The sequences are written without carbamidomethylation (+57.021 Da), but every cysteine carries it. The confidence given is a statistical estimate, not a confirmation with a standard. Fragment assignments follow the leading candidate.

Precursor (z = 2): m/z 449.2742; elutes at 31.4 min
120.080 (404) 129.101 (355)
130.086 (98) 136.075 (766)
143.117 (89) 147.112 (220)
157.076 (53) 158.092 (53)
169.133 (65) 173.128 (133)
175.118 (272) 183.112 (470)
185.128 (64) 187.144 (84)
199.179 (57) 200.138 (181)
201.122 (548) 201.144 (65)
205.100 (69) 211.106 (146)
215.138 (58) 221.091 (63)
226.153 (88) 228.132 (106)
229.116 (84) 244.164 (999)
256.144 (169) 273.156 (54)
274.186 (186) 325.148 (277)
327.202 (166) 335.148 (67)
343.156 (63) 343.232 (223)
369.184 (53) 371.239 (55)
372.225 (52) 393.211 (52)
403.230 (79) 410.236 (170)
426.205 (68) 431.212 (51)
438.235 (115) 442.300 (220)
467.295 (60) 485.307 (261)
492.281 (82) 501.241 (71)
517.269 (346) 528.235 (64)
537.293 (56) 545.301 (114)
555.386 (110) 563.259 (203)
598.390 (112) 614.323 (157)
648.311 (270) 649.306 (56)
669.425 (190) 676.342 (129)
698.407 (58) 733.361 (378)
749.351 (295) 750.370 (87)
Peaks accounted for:
- 147.112: y1 +K
- 244.164: y2 +P
- 343.232: y3 +V
- 442.300: y4 +V
- 555.386: y5 +I
- 669.425: y6 +N
- 229.116: b2 +EV
- 343.156: b3 +N
- 129.101: y1-H2O
- 130.086: y1-NH3
- 226.153: y2-H2O
- 211.106: b2-H2O
- 325.148: b3-H2O
- 438.235: b4-H2O
- 201.122: a2
- 327.202: internal VNI
Candidate: EVNIVVPK (99%)
Formula: C41H72N10O12 | Calculated mass: 896.5331 Da | Error: +0.8 ppm | Explained intensity: 36% | Backbone bonds with an ion: 6 of 7 | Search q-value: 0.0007 | Source protein: CTLH domain-containing protein (gid-8, Q9UAU3) | Position in protein: 196-203 | Order taken from the database: E1-V2

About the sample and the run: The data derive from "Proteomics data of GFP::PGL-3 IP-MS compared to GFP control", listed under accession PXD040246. The sample originates from Caenorhabditis elegans. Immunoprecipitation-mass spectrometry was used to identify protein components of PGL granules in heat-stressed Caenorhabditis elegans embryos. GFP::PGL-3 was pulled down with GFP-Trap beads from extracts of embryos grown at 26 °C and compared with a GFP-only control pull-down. The sample: material: embryos; treatment: heat stress (26 °C); extract: GFP-Trap immunoprecipitation. The peptides come from proteins digested with trypsin. Peptides were fragmented with HCD and the spectra were recorded on Orbitrap Exploris 480.